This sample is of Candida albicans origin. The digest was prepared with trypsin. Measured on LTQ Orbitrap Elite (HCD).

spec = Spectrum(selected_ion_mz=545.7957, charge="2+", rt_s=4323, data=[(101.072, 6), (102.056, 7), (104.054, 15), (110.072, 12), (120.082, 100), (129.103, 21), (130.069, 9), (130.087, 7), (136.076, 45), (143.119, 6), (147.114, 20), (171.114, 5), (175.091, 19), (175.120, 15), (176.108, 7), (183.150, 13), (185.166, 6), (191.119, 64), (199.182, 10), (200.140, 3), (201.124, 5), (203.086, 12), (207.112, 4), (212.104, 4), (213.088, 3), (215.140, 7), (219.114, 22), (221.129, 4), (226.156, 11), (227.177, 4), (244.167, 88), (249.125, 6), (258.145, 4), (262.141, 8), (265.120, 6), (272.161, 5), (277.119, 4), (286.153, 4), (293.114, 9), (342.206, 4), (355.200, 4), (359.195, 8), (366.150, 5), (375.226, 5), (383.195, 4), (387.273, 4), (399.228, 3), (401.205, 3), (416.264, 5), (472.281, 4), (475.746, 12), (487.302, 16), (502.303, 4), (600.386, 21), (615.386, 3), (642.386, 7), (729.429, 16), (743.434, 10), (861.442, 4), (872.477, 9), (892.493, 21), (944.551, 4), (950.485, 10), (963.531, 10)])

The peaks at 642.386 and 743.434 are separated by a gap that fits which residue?
Observed 101.048, residue mass 101.048, matched to threonine (T).

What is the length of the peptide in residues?
Peptide length = 10 residues.

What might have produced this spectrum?
AFETGLIDPK
Posterior probability: 99%

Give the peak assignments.
120.08 → immonium F
244.17 → y2+
191.12 → a2+
219.11 → b2+
129.10 → y1-H2O+
147.11 → y1+
226.16 → y2-H2O+
743.43 → y7+
199.18 → int. LI-CO
872.48 → y8+
359.20 → y3+
130.09 → y1-NH3+
642.39 → y6+
102.06 → immonium E
143.12 → int. GL-CO
249.13 → int. FE-CO
171.11 → int. GL
272.16 → int. TGL
277.12 → int. FE
342.21 → int. LID
227.18 → int. LI
472.28 → y4+
399.23 → int. GLID
213.09 → int. DP
401.21 → int. ETGL

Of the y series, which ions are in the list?
y1, y2, y3, y4, y6, y7 and y8.

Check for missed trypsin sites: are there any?
None were missed.

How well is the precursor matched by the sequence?
Referenced to the computed m/z of 545.7926, the error is +5.7 ppm.

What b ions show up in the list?
b2.